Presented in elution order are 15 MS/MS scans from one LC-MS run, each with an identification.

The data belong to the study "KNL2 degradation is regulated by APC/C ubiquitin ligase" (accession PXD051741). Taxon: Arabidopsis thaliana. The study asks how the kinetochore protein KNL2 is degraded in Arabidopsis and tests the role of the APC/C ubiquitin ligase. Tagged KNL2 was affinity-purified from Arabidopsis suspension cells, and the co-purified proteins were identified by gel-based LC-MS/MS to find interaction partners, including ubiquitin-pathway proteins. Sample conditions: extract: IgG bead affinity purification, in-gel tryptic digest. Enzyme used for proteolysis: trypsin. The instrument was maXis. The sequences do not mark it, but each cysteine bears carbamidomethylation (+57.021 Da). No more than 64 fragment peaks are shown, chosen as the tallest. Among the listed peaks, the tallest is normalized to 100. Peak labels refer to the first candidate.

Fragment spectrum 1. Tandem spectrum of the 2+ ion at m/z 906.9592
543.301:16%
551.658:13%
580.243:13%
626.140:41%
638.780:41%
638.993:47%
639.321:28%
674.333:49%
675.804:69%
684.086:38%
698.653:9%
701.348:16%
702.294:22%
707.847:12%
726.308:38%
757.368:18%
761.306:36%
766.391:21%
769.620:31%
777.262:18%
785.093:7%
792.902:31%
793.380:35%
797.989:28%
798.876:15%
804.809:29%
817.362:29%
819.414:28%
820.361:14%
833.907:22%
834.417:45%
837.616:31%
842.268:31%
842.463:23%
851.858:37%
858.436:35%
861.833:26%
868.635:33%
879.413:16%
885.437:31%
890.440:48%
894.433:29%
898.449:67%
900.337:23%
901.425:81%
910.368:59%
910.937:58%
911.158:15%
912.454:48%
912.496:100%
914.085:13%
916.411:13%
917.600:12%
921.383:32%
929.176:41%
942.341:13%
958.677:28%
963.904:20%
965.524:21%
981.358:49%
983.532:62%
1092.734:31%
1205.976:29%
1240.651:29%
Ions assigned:
m/z 912.50: y8
m/z 983.53: y9
m/z 793.38: y14^2
m/z 702.29: b6
m/z 901.43: b8
m/z 833.91: b15^2
m/z 965.52: y9-H2O
m/z 898.45: precursor-NH3^2
Peptide: VKDDDEKAPLSMTHVK 0.90
Mods: none
Mass error: -2.7 ppm

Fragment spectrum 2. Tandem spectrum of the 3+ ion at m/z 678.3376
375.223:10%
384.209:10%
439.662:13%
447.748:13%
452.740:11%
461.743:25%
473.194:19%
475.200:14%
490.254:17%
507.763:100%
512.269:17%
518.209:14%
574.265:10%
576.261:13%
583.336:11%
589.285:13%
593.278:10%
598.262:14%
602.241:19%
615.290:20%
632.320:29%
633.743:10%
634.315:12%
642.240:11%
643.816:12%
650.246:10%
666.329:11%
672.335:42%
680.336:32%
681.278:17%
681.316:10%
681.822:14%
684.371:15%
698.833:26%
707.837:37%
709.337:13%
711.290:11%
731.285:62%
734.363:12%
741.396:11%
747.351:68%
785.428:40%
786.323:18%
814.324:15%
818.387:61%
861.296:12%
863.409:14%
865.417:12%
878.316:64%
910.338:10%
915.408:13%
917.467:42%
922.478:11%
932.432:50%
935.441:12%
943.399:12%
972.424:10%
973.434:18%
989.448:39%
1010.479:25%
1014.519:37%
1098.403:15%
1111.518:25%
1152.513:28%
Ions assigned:
m/z 734.36: y7
m/z 863.41: y8
m/z 1010.48: y9
m/z 1111.52: y10
m/z 818.39: y15^2
m/z 583.34: b5
m/z 684.37: b6
m/z 785.43: b7
m/z 922.48: b8
m/z 461.74: b8^2
m/z 512.27: b9^2
m/z 707.84: b12^2
m/z 384.21: b7-H2O^2
m/z 452.74: b8-H2O^2
m/z 698.83: b12-H2O^2
m/z 935.44: b17-NH3^2
m/z 672.34: precursor-H2O^3
Peptide: RIQGQTTHTFEDLNSSAK 0.99
Mods: none
Mass error: -3.1 ppm
Another precursor seems to contribute: KDNDEEM(+15.99)YGNADEQLDK (3+), giving y3 375.22, b5 602.24, y5 632.32, b6 731.29, y6 747.35, b7 878.32, y8 932.43, y9 989.45, b9 1098.40, y10 1152.51

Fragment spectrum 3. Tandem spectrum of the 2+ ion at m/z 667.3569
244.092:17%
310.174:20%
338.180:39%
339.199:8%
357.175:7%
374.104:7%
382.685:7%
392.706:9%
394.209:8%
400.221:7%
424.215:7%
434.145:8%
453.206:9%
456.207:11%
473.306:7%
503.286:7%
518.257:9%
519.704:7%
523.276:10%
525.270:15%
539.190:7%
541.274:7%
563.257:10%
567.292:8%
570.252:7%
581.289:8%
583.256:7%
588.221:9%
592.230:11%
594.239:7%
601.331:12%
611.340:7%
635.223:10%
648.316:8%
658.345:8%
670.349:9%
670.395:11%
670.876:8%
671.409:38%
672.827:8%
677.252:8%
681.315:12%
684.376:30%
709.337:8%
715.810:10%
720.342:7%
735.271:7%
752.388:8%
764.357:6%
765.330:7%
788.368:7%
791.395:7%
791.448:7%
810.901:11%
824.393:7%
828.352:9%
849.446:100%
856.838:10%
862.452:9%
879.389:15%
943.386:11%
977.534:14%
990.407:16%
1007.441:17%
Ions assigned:
m/z 310.17: y2
m/z 525.27: y4
m/z 752.39: y6
m/z 849.45: y7
m/z 977.53: y8
m/z 244.09: b2
m/z 357.18: b3
m/z 658.35: precursor-H2O^2
Peptide: ENLKPNLNTYK 0.99
Mods: none
Mass error: -3.4 ppm

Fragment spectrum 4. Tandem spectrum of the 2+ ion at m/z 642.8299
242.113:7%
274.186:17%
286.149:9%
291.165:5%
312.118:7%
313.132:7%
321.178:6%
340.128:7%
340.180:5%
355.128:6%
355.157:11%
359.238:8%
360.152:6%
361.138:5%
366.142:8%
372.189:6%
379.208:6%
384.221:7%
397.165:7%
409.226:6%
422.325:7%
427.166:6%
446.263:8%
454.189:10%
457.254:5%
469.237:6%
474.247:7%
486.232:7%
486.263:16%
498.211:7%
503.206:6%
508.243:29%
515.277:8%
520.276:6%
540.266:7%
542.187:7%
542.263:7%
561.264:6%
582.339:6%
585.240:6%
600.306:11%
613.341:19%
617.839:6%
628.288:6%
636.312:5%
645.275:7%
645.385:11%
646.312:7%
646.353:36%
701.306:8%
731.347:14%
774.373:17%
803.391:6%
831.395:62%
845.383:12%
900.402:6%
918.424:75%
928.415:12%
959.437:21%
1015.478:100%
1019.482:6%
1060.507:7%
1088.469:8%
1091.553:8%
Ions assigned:
m/z 561.26: y4
m/z 774.37: y7
m/z 831.40: y8
m/z 918.42: y9
m/z 1015.48: y10
m/z 508.24: y10^2
m/z 286.15: y2-H2O
m/z 242.11: int(PSG)
Peptide: GVLPSGGGVQEER 0.90
Mods: none
Mass error: -1.3 ppm

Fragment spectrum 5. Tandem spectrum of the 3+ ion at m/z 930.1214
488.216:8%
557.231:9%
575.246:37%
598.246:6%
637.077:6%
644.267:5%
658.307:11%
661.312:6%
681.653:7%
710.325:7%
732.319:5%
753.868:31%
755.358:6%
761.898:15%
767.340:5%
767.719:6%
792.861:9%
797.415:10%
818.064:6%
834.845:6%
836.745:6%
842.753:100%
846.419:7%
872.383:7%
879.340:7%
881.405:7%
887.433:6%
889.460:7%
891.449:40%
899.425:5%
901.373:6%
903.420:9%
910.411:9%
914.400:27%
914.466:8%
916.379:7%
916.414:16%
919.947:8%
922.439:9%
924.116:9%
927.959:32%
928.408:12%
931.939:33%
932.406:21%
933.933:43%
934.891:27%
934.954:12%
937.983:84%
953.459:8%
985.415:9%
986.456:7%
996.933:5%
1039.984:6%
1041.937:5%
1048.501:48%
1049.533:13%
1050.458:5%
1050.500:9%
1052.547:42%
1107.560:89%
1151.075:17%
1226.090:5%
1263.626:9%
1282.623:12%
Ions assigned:
m/z 761.90: y13^2
m/z 797.42: y14^2
m/z 889.46: y16^2
m/z 937.98: y17^2
m/z 1107.56: y20^2
m/z 1151.08: y21^2
m/z 1263.63: y23^2
m/z 842.75: y23^3
m/z 488.22: b4
m/z 575.25: b5
m/z 914.40: b8
m/z 557.23: b5-H2O
m/z 924.12: precursor-H2O^3
Peptide: FDPQSPNQPPSAPRPQFPNQQPTGR 0.90
Mods: none
Mass error: -1.9 ppm

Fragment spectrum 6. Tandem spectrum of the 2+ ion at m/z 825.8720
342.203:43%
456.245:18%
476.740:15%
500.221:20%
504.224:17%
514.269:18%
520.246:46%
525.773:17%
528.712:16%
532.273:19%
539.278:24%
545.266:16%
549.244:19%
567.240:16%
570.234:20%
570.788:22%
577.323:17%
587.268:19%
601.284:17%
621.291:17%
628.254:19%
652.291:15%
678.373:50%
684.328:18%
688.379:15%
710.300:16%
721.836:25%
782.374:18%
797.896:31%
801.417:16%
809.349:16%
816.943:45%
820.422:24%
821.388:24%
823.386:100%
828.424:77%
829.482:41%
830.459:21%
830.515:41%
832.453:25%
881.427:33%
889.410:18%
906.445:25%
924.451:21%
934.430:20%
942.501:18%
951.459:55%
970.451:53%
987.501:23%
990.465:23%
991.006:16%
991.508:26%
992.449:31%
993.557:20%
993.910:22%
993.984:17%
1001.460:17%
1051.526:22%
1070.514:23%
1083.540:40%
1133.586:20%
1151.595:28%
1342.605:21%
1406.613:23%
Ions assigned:
m/z 520.25: y4
m/z 621.29: y5
m/z 823.39: y7
m/z 970.45: y8
m/z 1406.61: y12
m/z 456.25: y4-CH4SO
m/z 500.22: b5-H2O
Peptide: IMASDYFTTTPEM(+15.99)K 0.90
Mods: oxidation on M13
Mass error: -1.4 ppm

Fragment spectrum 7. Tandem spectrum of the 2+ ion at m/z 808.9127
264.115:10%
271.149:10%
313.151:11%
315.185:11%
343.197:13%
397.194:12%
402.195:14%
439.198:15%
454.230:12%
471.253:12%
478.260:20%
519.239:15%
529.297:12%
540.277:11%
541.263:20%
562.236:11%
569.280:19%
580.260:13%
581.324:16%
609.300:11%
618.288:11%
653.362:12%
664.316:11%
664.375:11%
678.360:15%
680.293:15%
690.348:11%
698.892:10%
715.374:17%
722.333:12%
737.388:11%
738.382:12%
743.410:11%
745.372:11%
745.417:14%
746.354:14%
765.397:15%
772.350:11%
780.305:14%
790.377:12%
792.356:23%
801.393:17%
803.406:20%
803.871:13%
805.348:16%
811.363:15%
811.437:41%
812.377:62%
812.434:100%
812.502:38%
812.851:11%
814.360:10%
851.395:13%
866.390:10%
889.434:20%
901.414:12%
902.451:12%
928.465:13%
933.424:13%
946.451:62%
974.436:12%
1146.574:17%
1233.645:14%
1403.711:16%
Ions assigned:
m/z 715.37: y6
m/z 889.43: y8
m/z 946.45: y9
m/z 1146.57: y11
m/z 1403.71: y14
m/z 471.25: b5
m/z 902.45: b10
m/z 928.47: y9-H2O
m/z 454.23: b5-NH3
m/z 540.28: b6-H2O
m/z 541.26: b6-NH3
m/z 653.36: b7-H2O
Peptide: NVSGLSIGSSPLDSQR 0.90
Mods: none
Mass error: -3.5 ppm

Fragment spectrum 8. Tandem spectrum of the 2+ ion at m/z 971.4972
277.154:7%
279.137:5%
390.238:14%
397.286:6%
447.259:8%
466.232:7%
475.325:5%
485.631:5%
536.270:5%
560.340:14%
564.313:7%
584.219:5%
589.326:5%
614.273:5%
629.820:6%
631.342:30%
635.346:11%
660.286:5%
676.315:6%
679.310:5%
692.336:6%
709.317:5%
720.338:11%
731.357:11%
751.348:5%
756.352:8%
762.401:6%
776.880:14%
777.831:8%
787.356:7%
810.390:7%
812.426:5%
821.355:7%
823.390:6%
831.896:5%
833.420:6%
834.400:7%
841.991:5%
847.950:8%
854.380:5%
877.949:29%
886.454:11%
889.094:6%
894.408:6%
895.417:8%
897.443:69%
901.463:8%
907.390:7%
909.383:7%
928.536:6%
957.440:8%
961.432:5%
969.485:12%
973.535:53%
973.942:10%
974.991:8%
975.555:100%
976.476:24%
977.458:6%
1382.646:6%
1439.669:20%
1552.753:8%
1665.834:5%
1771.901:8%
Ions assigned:
m/z 1382.65: y12
m/z 1439.67: y13
m/z 720.34: y13^2
m/z 1552.75: y14
m/z 776.88: y14^2
m/z 1665.83: y15
m/z 833.42: y15^2
m/z 277.15: b2
m/z 390.24: b3
m/z 560.34: b5
Peptide: YLLLGPDQDLNHSEISK 0.90
Mods: none
Mass error: -2.3 ppm

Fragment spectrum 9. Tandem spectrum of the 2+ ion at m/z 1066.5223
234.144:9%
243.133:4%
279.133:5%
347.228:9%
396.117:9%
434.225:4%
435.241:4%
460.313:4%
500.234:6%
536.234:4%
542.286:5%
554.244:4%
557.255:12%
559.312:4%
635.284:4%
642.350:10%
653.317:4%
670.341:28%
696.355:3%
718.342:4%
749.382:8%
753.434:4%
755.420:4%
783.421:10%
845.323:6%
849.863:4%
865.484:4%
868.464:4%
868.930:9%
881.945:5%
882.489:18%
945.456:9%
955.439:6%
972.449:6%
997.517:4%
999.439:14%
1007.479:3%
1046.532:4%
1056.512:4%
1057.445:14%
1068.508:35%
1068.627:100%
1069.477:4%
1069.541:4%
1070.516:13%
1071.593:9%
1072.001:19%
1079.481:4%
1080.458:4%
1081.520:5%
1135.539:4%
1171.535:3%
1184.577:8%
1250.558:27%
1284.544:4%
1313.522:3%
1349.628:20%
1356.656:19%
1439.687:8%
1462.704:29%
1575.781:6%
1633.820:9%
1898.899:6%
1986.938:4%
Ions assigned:
m/z 234.14: y2
m/z 347.23: y3
m/z 460.31: y4
m/z 749.38: y6
m/z 1250.56: y10
m/z 1349.63: y11
m/z 1462.70: y12
m/z 1575.78: y13
m/z 945.46: y16^2
m/z 243.13: b2
m/z 500.23: b4
m/z 557.26: b5
m/z 670.34: b6
m/z 783.42: b7
m/z 882.49: b8
m/z 997.52: b9
m/z 1898.90: b16
m/z 653.32: b6-NH3
Peptide: LEEQGILVDEEQECLLSK 0.99
Mods: only the fixed ones
Mass error: -2.5 ppm
From protein: Pentatricopeptide repeat-containing protein At4g01990, mitochondrial (At4g01990, Q93WC5)

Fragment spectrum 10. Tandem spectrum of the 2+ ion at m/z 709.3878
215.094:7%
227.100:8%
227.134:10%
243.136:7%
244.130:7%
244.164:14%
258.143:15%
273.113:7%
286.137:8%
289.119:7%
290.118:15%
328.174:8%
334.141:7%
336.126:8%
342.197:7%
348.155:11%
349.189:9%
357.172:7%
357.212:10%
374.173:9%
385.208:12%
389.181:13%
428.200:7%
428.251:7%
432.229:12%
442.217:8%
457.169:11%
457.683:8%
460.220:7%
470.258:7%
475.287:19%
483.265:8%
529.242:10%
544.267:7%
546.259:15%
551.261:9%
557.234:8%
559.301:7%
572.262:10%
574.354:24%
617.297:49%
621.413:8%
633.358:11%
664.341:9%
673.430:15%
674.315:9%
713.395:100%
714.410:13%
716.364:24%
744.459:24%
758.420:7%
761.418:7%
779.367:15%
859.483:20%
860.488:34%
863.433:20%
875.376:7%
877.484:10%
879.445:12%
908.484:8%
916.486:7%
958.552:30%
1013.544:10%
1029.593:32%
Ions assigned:
m/z 475.29: y4
m/z 574.35: y5
m/z 673.43: y6
m/z 744.46: y7
m/z 859.48: y8
m/z 958.55: y9
m/z 1029.59: y10
m/z 258.14: b3
m/z 389.18: b4
m/z 460.22: b5
m/z 674.32: b7
m/z 357.21: y3-NH3
m/z 442.22: b5-H2O
m/z 432.23: a5
m/z 286.14: int(AVD)
m/z 290.12: int(SMA)
m/z 385.21: int(VDAV)
m/z 428.25: int(VTNL)
Peptide: GISMAVDAVVTNLK 0.99
Mods: none
Mass error: -2.5 ppm
Another precursor seems to contribute: IKDYLLMEEEFVANQER (3+), giving y4 546.26, y5 617.30, b5 633.36, y6 716.36, y7 863.43, b7 877.48

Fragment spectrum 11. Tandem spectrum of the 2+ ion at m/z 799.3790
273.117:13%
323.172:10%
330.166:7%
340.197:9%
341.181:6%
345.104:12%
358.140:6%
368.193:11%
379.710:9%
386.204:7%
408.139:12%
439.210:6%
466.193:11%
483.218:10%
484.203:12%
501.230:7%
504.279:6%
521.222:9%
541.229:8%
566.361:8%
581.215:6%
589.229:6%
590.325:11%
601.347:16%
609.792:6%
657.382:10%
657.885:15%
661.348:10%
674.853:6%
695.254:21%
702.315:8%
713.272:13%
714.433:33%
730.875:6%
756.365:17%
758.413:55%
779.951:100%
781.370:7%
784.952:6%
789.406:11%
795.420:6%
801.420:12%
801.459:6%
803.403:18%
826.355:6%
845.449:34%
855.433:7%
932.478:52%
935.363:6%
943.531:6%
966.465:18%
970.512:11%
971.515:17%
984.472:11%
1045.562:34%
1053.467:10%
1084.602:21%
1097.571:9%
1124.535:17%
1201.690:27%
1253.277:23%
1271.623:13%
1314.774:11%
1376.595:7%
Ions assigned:
m/z 756.37: y6
m/z 855.43: y7
m/z 1271.62: y11
m/z 984.47: b9
Peptide: YYSSLEVAAEYFR 0.90
Mods: none
Mass error: -1.6 ppm

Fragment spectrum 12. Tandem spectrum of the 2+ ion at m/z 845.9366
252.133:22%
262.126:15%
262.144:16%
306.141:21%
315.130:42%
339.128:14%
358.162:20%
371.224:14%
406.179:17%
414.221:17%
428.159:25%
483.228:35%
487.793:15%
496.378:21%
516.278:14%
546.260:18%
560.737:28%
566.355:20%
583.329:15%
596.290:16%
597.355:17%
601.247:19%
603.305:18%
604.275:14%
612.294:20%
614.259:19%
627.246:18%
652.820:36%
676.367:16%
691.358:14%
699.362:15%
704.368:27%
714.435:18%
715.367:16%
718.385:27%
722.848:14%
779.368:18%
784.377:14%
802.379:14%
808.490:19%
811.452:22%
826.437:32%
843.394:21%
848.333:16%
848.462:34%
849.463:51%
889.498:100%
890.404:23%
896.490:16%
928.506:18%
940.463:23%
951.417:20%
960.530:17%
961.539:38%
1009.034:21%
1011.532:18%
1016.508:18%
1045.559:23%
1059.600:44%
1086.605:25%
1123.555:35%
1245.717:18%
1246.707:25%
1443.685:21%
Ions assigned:
m/z 889.50: y9
m/z 960.53: y10
m/z 1059.60: y11
m/z 1245.72: y13
m/z 315.13: b3
m/z 802.38: b8
m/z 428.16: b4-H2O
m/z 614.26: b6-H2O
m/z 784.38: b8-H2O
Peptide: ENAMSVVAGEVSAVVTK 0.90
Mods: none
Mass error: -1.2 ppm

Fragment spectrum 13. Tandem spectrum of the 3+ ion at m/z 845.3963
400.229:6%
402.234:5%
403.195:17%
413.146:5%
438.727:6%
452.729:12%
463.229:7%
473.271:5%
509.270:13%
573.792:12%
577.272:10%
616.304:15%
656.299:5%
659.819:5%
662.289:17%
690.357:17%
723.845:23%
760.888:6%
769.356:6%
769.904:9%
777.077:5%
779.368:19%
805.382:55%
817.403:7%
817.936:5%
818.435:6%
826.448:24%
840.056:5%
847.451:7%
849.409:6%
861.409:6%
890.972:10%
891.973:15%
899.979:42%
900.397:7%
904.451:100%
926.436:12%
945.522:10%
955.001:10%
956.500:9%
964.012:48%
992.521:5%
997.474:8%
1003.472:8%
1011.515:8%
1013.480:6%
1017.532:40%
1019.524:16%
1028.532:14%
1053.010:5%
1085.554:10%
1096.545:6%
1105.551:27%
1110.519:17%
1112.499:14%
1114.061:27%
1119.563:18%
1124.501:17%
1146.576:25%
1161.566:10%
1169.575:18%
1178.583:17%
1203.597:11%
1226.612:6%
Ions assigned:
m/z 400.23: y3
m/z 616.30: y5
m/z 779.37: y6
m/z 926.44: y7
m/z 997.47: y8
m/z 1112.50: y9
m/z 1053.01: y18^2
m/z 1110.52: y19^2
m/z 769.36: b13^2
m/z 413.15: b3-NH3
Peptide: WQDVGPDHFNILDAFYSEPQR 0.90
Mods: none
Mass error: +0.3 ppm

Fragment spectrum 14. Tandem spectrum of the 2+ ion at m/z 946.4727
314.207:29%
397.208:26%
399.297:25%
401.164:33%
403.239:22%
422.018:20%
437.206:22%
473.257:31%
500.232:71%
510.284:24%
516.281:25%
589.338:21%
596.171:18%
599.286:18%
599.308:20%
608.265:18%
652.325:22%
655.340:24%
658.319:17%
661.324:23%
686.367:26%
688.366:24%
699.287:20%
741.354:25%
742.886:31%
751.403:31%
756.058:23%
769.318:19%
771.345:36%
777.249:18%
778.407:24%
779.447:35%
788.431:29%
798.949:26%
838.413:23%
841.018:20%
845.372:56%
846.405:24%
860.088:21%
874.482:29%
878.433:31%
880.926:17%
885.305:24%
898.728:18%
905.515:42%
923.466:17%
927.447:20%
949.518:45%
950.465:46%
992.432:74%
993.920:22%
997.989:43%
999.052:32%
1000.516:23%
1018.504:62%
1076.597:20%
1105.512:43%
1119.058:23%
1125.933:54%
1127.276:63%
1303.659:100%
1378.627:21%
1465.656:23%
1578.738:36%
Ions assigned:
m/z 992.43: y9
m/z 1105.51: y10
m/z 1378.63: y12
m/z 1465.66: y13
m/z 1578.74: y14
m/z 314.21: b3
m/z 880.93: b16^2
Peptide: LSILSSWLFGSSHDTEL 0.99
Mods: none
Mass error: -2.9 ppm

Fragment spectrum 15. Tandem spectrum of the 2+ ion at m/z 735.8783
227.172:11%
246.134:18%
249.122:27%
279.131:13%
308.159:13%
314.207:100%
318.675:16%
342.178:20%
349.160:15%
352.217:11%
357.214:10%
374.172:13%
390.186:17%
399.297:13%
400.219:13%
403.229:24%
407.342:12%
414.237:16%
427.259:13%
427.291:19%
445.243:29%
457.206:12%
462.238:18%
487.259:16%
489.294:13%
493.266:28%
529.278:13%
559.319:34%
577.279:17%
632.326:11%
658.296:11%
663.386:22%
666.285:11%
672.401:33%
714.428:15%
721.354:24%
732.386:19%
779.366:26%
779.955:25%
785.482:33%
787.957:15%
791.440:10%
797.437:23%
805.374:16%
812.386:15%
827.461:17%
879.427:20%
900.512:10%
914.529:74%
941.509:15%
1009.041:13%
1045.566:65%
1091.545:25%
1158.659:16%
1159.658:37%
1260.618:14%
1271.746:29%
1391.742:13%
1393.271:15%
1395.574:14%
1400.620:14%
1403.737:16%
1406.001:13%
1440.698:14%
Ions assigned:
m/z 493.27: y4
m/z 374.17: b3
m/z 487.26: b4
m/z 721.35: b6
m/z 732.39: y7-H2O
m/z 249.12: a2
Peptide: EFPLYAVASPYLT 0.90
Mods: none
Mass error: -1.5 ppm
Another precursor seems to contribute: TVLIMELINNIAK (2+), giving b3 314.21, b4 427.29, y5 559.32, y6 672.40, y8 914.53, y9 1045.57, y10 1158.66, y11 1271.75